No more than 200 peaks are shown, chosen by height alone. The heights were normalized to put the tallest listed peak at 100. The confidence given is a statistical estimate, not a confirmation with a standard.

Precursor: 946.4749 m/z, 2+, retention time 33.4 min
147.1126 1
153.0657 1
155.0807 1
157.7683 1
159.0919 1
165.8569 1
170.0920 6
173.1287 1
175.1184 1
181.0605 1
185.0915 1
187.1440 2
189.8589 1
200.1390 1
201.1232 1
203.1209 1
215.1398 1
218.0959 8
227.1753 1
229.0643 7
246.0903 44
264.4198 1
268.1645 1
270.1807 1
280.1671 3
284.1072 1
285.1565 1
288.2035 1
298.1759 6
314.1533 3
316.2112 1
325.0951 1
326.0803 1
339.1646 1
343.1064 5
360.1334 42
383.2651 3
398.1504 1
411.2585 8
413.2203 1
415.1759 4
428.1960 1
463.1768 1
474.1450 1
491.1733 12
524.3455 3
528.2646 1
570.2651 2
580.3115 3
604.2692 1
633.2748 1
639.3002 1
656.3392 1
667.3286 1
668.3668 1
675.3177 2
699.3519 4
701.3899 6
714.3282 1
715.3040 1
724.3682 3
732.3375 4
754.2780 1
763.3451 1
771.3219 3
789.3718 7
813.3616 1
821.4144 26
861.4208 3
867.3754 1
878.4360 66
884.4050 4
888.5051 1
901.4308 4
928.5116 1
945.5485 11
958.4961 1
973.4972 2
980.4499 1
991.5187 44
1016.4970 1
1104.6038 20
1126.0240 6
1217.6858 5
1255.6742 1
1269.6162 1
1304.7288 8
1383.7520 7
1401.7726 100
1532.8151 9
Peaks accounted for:
mz,ion
147.1126,y1
580.3115,y5
724.3682,y7
821.4144,y8
878.4360,y9
991.5187,y10
1104.6038,y11
1217.6858,y12
1304.7288,y13
1401.7726,y14
701.3899,y14++
1532.8151,y15
246.0903,b2
360.1334,b3
491.1733,b4
901.4308,b8
1383.7520,y14-H2O
229.0643,b2-NH3
343.1064,b3-NH3
474.1450,b4-NH3
771.3219,b7-NH3
884.4050,b8-NH3
218.0959,a2
463.1768,a4
155.0807,internal-GP
173.1287,internal-SL-CO
185.0915,internal-PS
201.1232,internal-SL
227.1753,internal-LI
268.1645,internal-IGP
280.1671,internal-PSL-H2O
298.1759,internal-PSL
411.2585,internal-PSLI
524.3455,internal-PSLII
Shortlist: {"NMNMPSLIIGPGSGYNVK": "very high"}
Molecular formula: C82H134N22O25S2 | Calculated mass: 1890.9332 Da | Error: +1.1 ppm | Bonds covered: 12 of 17 | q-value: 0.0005

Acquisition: Sample source (organism): Arabidopsis thaliana. Protease used: trypsin.